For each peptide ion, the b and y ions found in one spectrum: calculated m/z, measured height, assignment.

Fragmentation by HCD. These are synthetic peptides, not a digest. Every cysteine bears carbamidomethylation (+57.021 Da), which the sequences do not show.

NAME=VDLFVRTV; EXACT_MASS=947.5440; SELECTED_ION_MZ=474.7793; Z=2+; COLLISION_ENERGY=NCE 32
#m/z,Int.,assignment
118.086,8,y1
215.103,385,b2
219.134,22,y2
311.190,16,y5²⁺
328.187,91,b3
365.716,5,b6²⁺
367.732,14,y6²⁺
375.235,182,y3
416.240,4,b7²⁺
474.303,716,y4
621.372,1000,y5
730.425,15,b6
734.456,854,y6
831.472,45,b7
849.483,725,y7
$$$$

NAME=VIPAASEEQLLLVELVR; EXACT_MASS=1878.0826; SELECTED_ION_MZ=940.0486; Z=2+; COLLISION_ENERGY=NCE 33
#m/z,Int.,assignment
175.119,219,y1
213.160,172,b2
274.187,91,y2
310.213,35,b3
381.250,17,b4
387.271,205,y3
452.287,45,b5
516.314,451,y4
539.319,13,b6
615.382,421,y5
668.361,10,b7
728.466,596,y6
797.404,19,b8
833.972,1000,y15²⁺
841.551,634,y7
890.514,17,y16²⁺
925.463,36,b9
954.635,365,y8
1038.547,43,b10
1082.693,366,y9
1151.631,69,b11
1211.736,365,y10
1264.715,6,b12
1340.778,199,y11
1427.810,406,y12
1492.826,7,b14
1498.848,270,y13
1569.885,102,y14
1666.937,264,y15
$$$$

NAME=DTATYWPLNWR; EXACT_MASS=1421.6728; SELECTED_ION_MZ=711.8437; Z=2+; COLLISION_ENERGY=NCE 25
#m/z,Int.,assignment
175.119,20,y1
217.082,68,b2
288.119,64,b3
343.193,8,y5²⁺
361.198,40,y2
389.167,140,b4
436.232,51,y6²⁺
475.241,37,y3
517.764,10,y7²⁺
552.230,61,b5
568.288,8,y8²⁺
588.325,24,y4
603.806,9,y9²⁺
685.378,1000,y5
738.309,88,b6
835.362,7,b7
871.457,690,y6
948.446,3,b8
1034.521,291,y7
1135.568,133,y8
1206.605,42,y9
$$$$

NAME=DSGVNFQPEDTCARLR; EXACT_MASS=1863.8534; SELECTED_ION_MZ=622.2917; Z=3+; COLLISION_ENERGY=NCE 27
#m/z,Int.,assignment
175.119,14,y1
203.066,40,b2
260.088,99,b3
288.203,6,y2
338.190,4,y5²⁺
359.156,61,b4
388.713,42,y6²⁺
446.227,21,y7²⁺
473.199,17,b5
510.748,6,y8²⁺
559.275,543,y9²⁺
620.267,23,b6
623.304,227,y10²⁺
696.838,347,y11²⁺
748.326,10,b7
753.860,1000,y12²⁺
776.420,26,y6
803.394,78,y13²⁺
831.904,219,y14²⁺
891.447,4,y7
1117.542,10,y9
$$$$

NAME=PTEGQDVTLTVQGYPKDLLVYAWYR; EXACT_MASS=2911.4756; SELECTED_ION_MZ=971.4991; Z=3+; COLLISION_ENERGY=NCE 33
#m/z,Int.,assignment
175.119,321,y1
199.108,545,b2
328.150,204,b3
385.172,120,b4
513.230,204,b5
524.262,150,y3
595.299,234,y4
628.257,357,b6
712.390,232,y11²⁺
727.326,175,b7
758.362,440,y5
857.430,359,y6
915.449,271,b17²⁺
935.996,266,y15²⁺
970.515,208,y7
971.991,844,b18²⁺
986.520,138,y16²⁺
1083.599,436,y8
1093.586,240,y18²⁺
1198.625,377,y9
1200.634,274,y20²⁺
1423.773,1000,y11
1643.858,221,y13
$$$$

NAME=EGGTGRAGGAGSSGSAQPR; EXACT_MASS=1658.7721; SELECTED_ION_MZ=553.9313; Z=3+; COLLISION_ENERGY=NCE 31
#m/z,Int.,assignment
175.119,28,y1
187.071,40,b2
236.137,20,y4²⁺
244.093,7,b3
272.172,321,y2
279.653,41,y5²⁺
308.164,18,y6²⁺
351.680,57,y7²⁺
395.196,20,y8²⁺
400.230,170,y3
407.694,6,b10²⁺
436.204,18,b11²⁺
471.267,320,y4
558.299,444,y5
615.321,1000,y6
629.816,31,y14²⁺
658.327,208,y15²⁺
702.353,626,y7
708.851,90,y16²⁺
737.361,262,y17²⁺
743.337,35,b18²⁺
743.343,35,b9
765.872,245,y18²⁺
789.385,162,y8
814.380,66,b10
846.406,186,y9
871.402,92,b11
958.434,52,b12
974.465,8,y11
$$$$

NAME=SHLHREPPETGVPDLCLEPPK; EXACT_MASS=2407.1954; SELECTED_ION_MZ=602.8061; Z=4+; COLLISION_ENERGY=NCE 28
#m/z,Int.,assignment
147.113,162,y1
171.113,48,y3²⁺
225.098,125,b2
244.166,161,y2
338.182,83,b3
341.218,944,y3
372.191,85,y6²⁺
428.733,47,y7²⁺
429.222,48,b7²⁺
470.261,140,y4
475.241,29,b4
534.773,860,y9²⁺
542.270,99,b9²⁺
555.950,36,b15³⁺
583.345,277,y5
592.794,47,b10²⁺
621.305,1000,b11²⁺
670.839,895,b12²⁺
743.376,372,y6
760.385,145,b6
776.390,159,y14²⁺
776.879,595,b14²⁺
824.916,63,y15²⁺
833.421,248,b15²⁺
856.460,105,y7
857.438,74,b7
913.436,103,b16²⁺
971.487,75,y8
1068.539,167,y9
1340.671,50,b12
$$$$

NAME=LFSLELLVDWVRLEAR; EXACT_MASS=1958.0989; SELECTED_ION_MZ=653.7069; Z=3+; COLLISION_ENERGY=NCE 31
#m/z,Int.,assignment
175.119,37,y1
246.156,138,y2
261.160,157,b2
348.192,72,b3
375.199,8,y3
461.276,5,b4
465.269,172,y7²⁺
488.283,12,y4
522.783,39,y8²⁺
572.317,110,y9²⁺
590.318,12,b5
628.859,157,y10²⁺
685.401,265,y11²⁺
703.403,5,b6
749.922,331,y12²⁺
806.464,175,y13²⁺
849.981,1000,y14²⁺
923.515,154,y15²⁺
929.532,20,y7
1044.558,6,y8
1143.627,5,y9
$$$$

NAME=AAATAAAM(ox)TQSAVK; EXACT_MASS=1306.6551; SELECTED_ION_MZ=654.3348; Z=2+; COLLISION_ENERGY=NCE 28
#m/z,Int.,assignment
143.081,249,b2
147.113,279,y1
214.119,290,b3
246.181,117,y2
315.166,416,b4
317.218,76,y3
386.203,366,b5
404.250,184,y4
426.218,55,y8²⁺
457.241,217,b6
461.737,92,y9²⁺
497.255,73,y10²⁺
528.278,60,b7
532.309,58,y5
547.779,337,y11²⁺
583.298,138,y12²⁺
618.816,43,y13²⁺
633.357,233,y6
780.392,355,y7
851.429,789,y8
904.419,80,b10
922.466,1000,y9
993.503,570,y10
1094.551,214,y11
$$$$

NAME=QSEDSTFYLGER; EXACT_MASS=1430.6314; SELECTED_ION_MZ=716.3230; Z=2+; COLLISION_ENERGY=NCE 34
#m/z,Int.,assignment
175.119,514,y1
216.098,125,b2
304.162,65,y2
345.140,74,b3
361.183,630,y3
460.167,20,b4
474.267,565,y4
637.330,888,y5
784.399,942,y6
885.446,649,y7
972.479,1000,y8
1087.505,605,y9
1216.548,505,y10
1303.580,317,y11
$$$$

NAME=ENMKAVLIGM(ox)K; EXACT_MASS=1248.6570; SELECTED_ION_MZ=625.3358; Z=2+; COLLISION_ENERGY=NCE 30
#m/z,Int.,assignment
147.113,370,y1
244.093,867,b2
294.148,168,y2
351.170,802,y3
375.133,142,b3
438.273,112,y8²⁺
464.254,378,y4
503.228,86,b4
503.793,156,y9²⁺
560.815,310,y10²⁺
574.265,223,b5
577.338,424,y5
673.334,242,b6
676.406,358,y6
747.443,1000,y7
786.418,165,b7
875.538,423,y8
899.502,163,b8
956.523,80,b9
1006.579,145,y9
1103.559,48,b10
$$$$